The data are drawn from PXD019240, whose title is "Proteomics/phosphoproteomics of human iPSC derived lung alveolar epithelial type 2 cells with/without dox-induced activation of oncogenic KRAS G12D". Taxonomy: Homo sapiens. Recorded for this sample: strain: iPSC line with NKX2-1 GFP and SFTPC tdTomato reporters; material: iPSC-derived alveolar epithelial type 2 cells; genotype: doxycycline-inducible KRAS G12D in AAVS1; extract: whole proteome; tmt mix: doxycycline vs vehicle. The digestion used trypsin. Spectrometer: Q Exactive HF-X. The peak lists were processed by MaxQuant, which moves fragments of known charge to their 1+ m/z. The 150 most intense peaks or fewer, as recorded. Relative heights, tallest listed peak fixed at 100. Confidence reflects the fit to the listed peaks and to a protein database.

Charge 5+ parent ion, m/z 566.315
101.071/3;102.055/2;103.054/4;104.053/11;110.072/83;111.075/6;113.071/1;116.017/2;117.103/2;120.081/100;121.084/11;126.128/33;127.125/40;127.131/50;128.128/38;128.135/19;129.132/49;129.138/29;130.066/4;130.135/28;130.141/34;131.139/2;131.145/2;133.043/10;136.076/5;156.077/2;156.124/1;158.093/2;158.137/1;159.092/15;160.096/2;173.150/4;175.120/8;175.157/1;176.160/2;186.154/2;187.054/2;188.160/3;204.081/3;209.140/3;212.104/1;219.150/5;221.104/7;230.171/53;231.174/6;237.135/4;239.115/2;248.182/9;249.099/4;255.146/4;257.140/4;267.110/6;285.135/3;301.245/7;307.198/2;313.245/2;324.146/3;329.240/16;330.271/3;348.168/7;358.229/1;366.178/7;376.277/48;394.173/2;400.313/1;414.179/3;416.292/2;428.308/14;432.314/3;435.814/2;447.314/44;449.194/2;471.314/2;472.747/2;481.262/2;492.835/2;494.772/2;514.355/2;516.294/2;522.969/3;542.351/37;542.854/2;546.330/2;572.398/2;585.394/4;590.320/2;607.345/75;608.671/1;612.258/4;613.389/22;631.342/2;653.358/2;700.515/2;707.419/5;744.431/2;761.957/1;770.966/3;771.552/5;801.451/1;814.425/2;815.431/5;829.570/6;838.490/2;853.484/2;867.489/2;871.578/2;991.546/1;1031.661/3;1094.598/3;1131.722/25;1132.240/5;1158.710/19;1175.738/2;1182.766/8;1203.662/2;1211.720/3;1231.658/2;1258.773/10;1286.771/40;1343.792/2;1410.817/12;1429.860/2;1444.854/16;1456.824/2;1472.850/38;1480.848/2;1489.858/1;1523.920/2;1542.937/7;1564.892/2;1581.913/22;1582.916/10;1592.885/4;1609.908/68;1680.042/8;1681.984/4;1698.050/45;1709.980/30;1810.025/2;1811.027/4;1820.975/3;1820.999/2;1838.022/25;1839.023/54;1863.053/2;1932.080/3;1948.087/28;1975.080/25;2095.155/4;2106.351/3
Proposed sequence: (tmt)-VVNAMGK(tmt)QWHVEHFVC(cam)AK(tmt)
P(correct): 99%
Also possible: -
PTMs: a TMT 6/10/11-plex tag on the N-terminus, a TMT 6/10/11-plex tag on K7, carbamidomethylation on C16 and a TMT 6/10/11-plex tag on K18
Molecular formula: C120[13C]12H206N31[15N]3O30S2
Theoretical neutral mass: 2826.5394 Da
Intensity explained: 78%
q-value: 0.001
Source protein: LIM and senescent cell antigen-like-containing domain protein 1 (LIMS1, P48059)
Position in protein: 204-221
Stretches of unproven order: V11-E12, F14-V15
Peak identities: 101.071: immonium Q; 102.055: immonium E; 104.053: immonium M; 110.072: immonium H; 111.075: immonium H iso1; 120.081: immonium F; 121.084: immonium F iso1; 126.128: tag reporter; 127.125: tag reporter; 127.131: tag reporter; 128.128: tag reporter; 128.135: tag reporter; 129.132: tag reporter; 129.138: tag reporter; 130.135: tag reporter; 130.141: tag reporter; 131.139: tag reporter; 131.145: tag reporter; 133.043: immonium C(cam); 159.092: immonium W; 160.096: immonium W iso1; 209.140: HV-CO internal; 230.171: whole tag; 231.174: whole tag iso1; 237.135: HV internal; 239.115: EH-CO internal; 249.099: EH-H2O internal; 257.140: HF-CO internal; 267.110: EH internal; 285.135: HF internal; 301.245: a1; 324.146: WH internal; 329.240: b1; 348.168: HVE-H2O internal; 366.178: HVE internal; 376.277: y1; 400.313: a2; 414.179: EHF internal; 428.308: b2; 447.314: y2; 514.355: a3; 542.351: b3; 546.330: MGK(tmt) internal; 585.394: a4; 590.320: y3-NH3; 607.345: y3; 613.389: b4; 744.431: b5; 801.451: b6; 853.484: y5; 1158.710: b7; 1258.773: a8; 1286.771: b8; 1444.854: a9; 1472.850: b9; 1581.913: a10; 1582.916: a10 iso1; 1592.885: b10-NH3; 1609.908: b10; 1810.025: a12; 1811.027: a12 iso1; 1820.999: b12-NH3; 1838.022: b12; 1839.023: b12 iso1; 1975.080: b13